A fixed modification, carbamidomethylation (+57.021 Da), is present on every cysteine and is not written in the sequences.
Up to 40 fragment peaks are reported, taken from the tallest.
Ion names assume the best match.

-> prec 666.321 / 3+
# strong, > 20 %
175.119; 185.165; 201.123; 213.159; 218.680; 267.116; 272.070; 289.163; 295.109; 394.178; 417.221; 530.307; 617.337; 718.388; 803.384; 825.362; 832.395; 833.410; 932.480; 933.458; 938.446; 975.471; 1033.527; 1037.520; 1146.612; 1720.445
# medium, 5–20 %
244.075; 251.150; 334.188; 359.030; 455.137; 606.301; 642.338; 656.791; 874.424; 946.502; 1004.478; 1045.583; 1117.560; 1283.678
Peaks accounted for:
y1 +R: 175.119
y3 +GG: 289.163
y4 +Q: 417.221
y5 +L: 530.307
y6 +S: 617.337
y7 +T: 718.388
y8 +D: 833.410
y9 +V: 932.480
y10 +T: 1033.527
y11 +L: 1146.612
y12 +H: 1283.678
y12 2+: 642.338
b2-H2O: 272.070
int PVH: 334.188
Peptide call: ECNNPVHLTVDTSLQGGR - very strong
Mods: only the fixed ones
Formula: C81H133N27O30S
Calculated mass: 1995.9432 Da
Share of listed intensity explained: 40%
Cleavages seen: 11 of 17
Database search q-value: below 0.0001
From protein: Eukaryotic translation initiation factor 3 subunit F-1 (eIF3f1, Q9VN50)
Protein positions: 109-126
Species: Drosophila melanogaster
Order taken from the database: E1-V6

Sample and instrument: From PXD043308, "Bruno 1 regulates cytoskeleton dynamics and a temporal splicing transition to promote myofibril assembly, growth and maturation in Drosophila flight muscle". Sampled organism(s): Drosophila melanogaster. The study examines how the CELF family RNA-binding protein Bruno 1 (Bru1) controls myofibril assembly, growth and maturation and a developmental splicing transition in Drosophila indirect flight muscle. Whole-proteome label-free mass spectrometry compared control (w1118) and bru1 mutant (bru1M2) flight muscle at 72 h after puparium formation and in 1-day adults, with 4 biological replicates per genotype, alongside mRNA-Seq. Conditions of this sample: material: flight muscle. Digest: trypsin. Fragmentation: HCD; instrument: Q Exactive HF.